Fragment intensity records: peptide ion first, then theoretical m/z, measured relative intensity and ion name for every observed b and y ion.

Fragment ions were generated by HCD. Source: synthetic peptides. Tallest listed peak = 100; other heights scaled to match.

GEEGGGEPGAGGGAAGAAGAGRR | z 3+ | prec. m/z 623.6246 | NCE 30
1) 187.0713 / 17.00 (b2)
2) 316.1139 / 3.00 (b3)
3) 373.1354 / 1.00 (b4)
4) 430.1569 / 3.00 (b5)
5) 487.1783 / 1.00 (b6)
6) 514.7709 / 5.00 (y13^2)
7) 550.2894 / 3.00 (y14^2)
8) 578.8001 / 4.00 (y15^2)
9) 616.2209 / 4.00 (b7)
10) 627.3265 / 100.00 (y16^2)
11) 691.8478 / 5.00 (y17^2)
12) 720.3585 / 11.00 (y18^2)
13) 748.8693 / 14.00 (y19^2)
14) 777.3800 / 32.01 (y20^2)
15) 841.9013 / 12.00 (y21^2)

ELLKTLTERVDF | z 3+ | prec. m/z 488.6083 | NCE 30
1) 166.0863 / 50.00 (y1)
2) 243.1339 / 6.00 (b2)
3) 281.1132 / 13.00 (y2)
4) 383.6901 / 6.00 (y6^2)
5) 536.2827 / 21.00 (y4)
6) 554.8035 / 32.01 (y9^2)
7) 585.3607 / 4.00 (b5)
8) 611.3455 / 22.00 (y10^2)
9) 649.8694 / 5.00 (b11^2)
10) 665.3253 / 60.99 (y5)
11) 667.8876 / 3.00 (y11^2)
12) 698.4447 / 3.00 (b6)
13) 766.3730 / 100.00 (y6)
14) 879.4570 / 14.00 (y7)
15) 980.5048 / 23.00 (y8)

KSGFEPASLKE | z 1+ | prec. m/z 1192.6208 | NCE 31
1) 276.1554 / 10.00 (y2)
2) 389.2395 / 3.00 (y3)
3) 420.2242 / 3.00 (b4)
4) 476.2715 / 7.00 (y4)
5) 547.3086 / 1.00 (y5)
6) 549.2667 / 24.00 (b5)
7) 644.3614 / 100.00 (y6)
8) 646.3195 / 4.00 (b6)
9) 717.3566 / 20.00 (b7)
10) 773.4039 / 8.00 (y7)
11) 804.3887 / 20.00 (b8)
12) 917.4727 / 39.99 (b9)
13) 920.4724 / 2.00 (y8)
14) 977.4938 / 13.00 (y9)
15) 1045.5676 / 33.01 (b10)
16) 1064.5259 / 12.00 (y10)

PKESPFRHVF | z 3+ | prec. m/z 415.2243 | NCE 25
1) 166.0863 / 50.00 (y1)
2) 226.1550 / 5.00 (b2)
3) 265.1547 / 12.50 (y2)
4) 355.1976 / 2.50 (b3)
5) 401.7216 / 22.50 (y6^2)
6) 421.7296 / 5.00 (b7^2)
7) 442.2296 / 12.50 (b4)
8) 490.2591 / 100.00 (b8^2)
9) 539.7933 / 52.49 (b9^2)
10) 558.3147 / 2.50 (y4)
11) 802.4359 / 10.00 (y6)

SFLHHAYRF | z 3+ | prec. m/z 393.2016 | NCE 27
1) 166.0863 / 5.00 (y1)
2) 235.1077 / 17.00 (b2)
3) 278.6476 / 1.00 (y4^2)
4) 311.6584 / 1.00 (b5^2)
5) 322.1874 / 3.00 (y2)
6) 347.1770 / 37.01 (y5^2)
7) 415.7065 / 93.02 (y6^2)
8) 472.2485 / 100.00 (y7^2)
9) 485.2507 / 15.00 (y3)
10) 545.7827 / 40.99 (y8^2)
11) 556.2878 / 43.99 (y4)
12) 693.3467 / 100.00 (y5)
13) 830.4056 / 6.00 (y6)

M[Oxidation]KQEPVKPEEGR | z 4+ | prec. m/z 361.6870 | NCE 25
1) 175.1190 / 4.00 (y1)
2) 202.6017 / 1.00 (b3^2)
3) 232.1404 / 28.00 (y2)
4) 267.1230 / 5.00 (b4^2)
5) 276.1376 / 9.00 (b2)
6) 294.1428 / 17.00 (y5^2)
7) 304.5030 / 45.00 (y8^3)
8) 315.6494 / 1.00 (b5^2)
9) 358.1903 / 46.00 (y6^2)
10) 361.1830 / 60.99 (y3)
11) 404.1962 / 18.99 (b3)
12) 407.7245 / 15.00 (y7^2)
13) 432.9017 / 4.00 (y11^3)
14) 456.2509 / 85.99 (y8^2)
15) 490.2256 / 6.00 (y4)
16) 520.7722 / 2.00 (y9^2)
17) 533.2388 / 6.00 (b4)
18) 584.8015 / 1.00 (y10^2)
19) 587.2784 / 100.00 (y5)
20) 715.3734 / 21.00 (y6)
21) 814.4418 / 4.00 (y7)

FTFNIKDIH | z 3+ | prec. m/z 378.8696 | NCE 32
1) 156.0768 / 100.00 (y1)
2) 249.1234 / 23.00 (b2)
3) 269.1608 / 50.00 (y2)
4) 313.1870 / 3.00 (y5^2)
5) 370.2085 / 13.00 (y6^2)
6) 384.1878 / 25.00 (y3)
7) 443.7427 / 10.00 (y7^2)
8) 494.2665 / 14.00 (y8^2)
9) 512.2827 / 47.00 (y4)
10) 625.3668 / 22.00 (y5)
11) 739.4097 / 24.00 (y6)

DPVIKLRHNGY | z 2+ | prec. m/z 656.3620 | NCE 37
1) 182.0812 / 20.00 (y1)
2) 213.0870 / 49.00 (b2)
3) 239.1026 / 3.00 (y2)
4) 312.1554 / 60.01 (b3)
5) 425.2395 / 7.00 (b4)
6) 444.2459 / 9.00 (y7^2)
7) 490.2045 / 14.00 (y4)
8) 500.7880 / 17.00 (y8^2)
9) 550.3222 / 5.00 (y9^2)
10) 598.8486 / 31.01 (y10^2)
11) 646.3056 / 18.01 (y5)
12) 759.3896 / 49.00 (y6)
13) 887.4846 / 100.00 (y7)
14) 1000.5687 / 75.00 (y8)
15) 1099.6371 / 22.00 (y9)

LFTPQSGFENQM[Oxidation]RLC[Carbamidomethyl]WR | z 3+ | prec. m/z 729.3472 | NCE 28
1) 175.1190 / 2.00 (y1)
2) 261.1598 / 34.01 (b2)
3) 362.2074 / 15.00 (b3)
4) 590.2791 / 2.00 (y8^2)
5) 654.8004 / 5.00 (y9^2)
6) 728.3347 / 3.00 (y10^2)
7) 756.8454 / 10.00 (y11^2)
8) 800.3614 / 35.01 (y12^2)
9) 833.4063 / 2.00 (b14^2)
10) 864.3907 / 21.00 (y13^2)
11) 912.9171 / 100.00 (y14^2)
12) 913.4216 / 91.99 (b15^2)
13) 937.4495 / 2.00 (y6)
14) 963.4409 / 37.01 (y15^2)
15) 1036.9751 / 6.00 (y16^2)

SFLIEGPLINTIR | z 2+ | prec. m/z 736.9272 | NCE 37
1) 175.1190 / 18.99 (y1)
2) 235.1077 / 100.00 (b2)
3) 288.2030 / 5.00 (y2)
4) 348.1918 / 43.99 (b3)
5) 389.2507 / 5.00 (y3)
6) 413.7609 / 3.00 (y7^2)
7) 503.2936 / 15.00 (y4)
8) 616.3777 / 8.00 (y5)
9) 729.4617 / 4.00 (y6)
10) 826.5145 / 37.01 (y7)
11) 883.5359 / 93.99 (y8)
12) 1012.5786 / 95.02 (y9)
13) 1125.6626 / 34.01 (y10)
14) 1238.7467 / 7.00 (y11)

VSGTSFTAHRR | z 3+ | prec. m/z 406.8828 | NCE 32
1) 175.1190 / 14.00 (y1)
2) 187.1077 / 5.00 (b2)
3) 320.6855 / 2.00 (y5^2)
4) 394.2197 / 3.00 (y6^2)
5) 437.7357 / 7.00 (y7^2)
6) 468.2790 / 1.00 (y3)
7) 488.2596 / 5.00 (y8^2)
8) 516.7703 / 40.99 (y9^2)
9) 539.3161 / 1.00 (y4)
10) 560.2863 / 100.00 (y10^2)
11) 640.3638 / 2.00 (y5)
12) 787.4322 / 1.00 (y6)

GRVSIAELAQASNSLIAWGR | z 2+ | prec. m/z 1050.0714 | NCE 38
1) 175.1190 / 100.00 (y1)
2) 214.1299 / 36.35 (b2)
3) 232.1404 / 36.35 (y2)
4) 400.2303 / 9.09 (b4)
5) 418.2197 / 36.35 (y3)
6) 489.2568 / 54.54 (y4)
7) 513.3143 / 18.18 (b5)
8) 602.3409 / 36.35 (y5)
9) 692.8626 / 45.46 (b14^2)
10) 713.3940 / 72.71 (b7)
11) 715.4250 / 9.09 (y6)
12) 826.4781 / 27.27 (b8)
13) 897.5153 / 27.27 (b9)
14) 916.4999 / 9.09 (y8)
15) 1003.5320 / 45.46 (y9)
16) 1025.5739 / 27.27 (b10)
17) 1074.5691 / 45.46 (y10)
18) 1096.6110 / 9.09 (b11)
19) 1202.6277 / 36.35 (y11)
20) 1273.6648 / 72.71 (y12)
21) 1386.7488 / 54.54 (y13)
22) 1497.8020 / 18.18 (b15)
23) 1515.7914 / 27.27 (y14)
24) 1586.8285 / 36.35 (y15)

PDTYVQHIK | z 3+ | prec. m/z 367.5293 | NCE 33
1) 147.1128 / 49.00 (y1)
2) 199.1315 / 7.00 (y3^2)
3) 213.0870 / 77.98 (b2)
4) 260.1969 / 37.99 (y2)
5) 312.6950 / 4.00 (y5^2)
6) 314.1347 / 100.00 (b3)
7) 394.2267 / 5.00 (y6^2)
8) 397.2558 / 50.00 (y3)
9) 421.1956 / 2.00 (b7^2)
10) 444.7505 / 2.00 (y7^2)
11) 477.1980 / 23.00 (b4)
12) 525.3143 / 25.00 (y4)
13) 576.2664 / 7.00 (b5)
14) 624.3828 / 40.99 (y5)
15) 787.4461 / 21.00 (y6)